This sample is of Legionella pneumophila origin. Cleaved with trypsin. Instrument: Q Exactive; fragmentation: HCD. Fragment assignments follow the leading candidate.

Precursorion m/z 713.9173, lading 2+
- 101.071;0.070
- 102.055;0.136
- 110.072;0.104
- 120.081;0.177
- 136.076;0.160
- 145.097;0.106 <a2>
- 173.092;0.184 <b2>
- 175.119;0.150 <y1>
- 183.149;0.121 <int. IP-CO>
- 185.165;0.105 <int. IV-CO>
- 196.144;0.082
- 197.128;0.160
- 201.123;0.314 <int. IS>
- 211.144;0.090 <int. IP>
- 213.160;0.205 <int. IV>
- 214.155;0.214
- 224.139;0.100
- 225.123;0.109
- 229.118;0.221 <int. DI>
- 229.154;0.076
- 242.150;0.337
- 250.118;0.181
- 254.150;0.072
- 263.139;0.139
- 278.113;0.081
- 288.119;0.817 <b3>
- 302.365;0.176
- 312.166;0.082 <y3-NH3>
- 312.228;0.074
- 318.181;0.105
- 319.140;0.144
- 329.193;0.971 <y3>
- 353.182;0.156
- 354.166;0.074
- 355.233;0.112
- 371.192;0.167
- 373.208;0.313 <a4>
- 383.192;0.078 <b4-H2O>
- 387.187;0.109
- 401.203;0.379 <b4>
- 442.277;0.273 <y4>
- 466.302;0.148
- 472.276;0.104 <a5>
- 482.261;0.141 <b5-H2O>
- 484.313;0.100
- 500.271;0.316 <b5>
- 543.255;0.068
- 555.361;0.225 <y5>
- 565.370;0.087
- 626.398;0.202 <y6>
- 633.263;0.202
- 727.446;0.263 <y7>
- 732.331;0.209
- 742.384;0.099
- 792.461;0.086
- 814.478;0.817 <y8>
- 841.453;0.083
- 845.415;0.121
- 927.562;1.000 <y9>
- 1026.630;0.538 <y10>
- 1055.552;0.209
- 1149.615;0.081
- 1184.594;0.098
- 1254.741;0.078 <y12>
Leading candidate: TADIVISTALIPGR (99%)
Mods: none; Chemical formula: C63H111N17O20; Calculated monoisotopic mass: 1425.8191 Da; Share of listed intensity explained: 62%; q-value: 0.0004; Precursor neutral mass: 1425.820 Da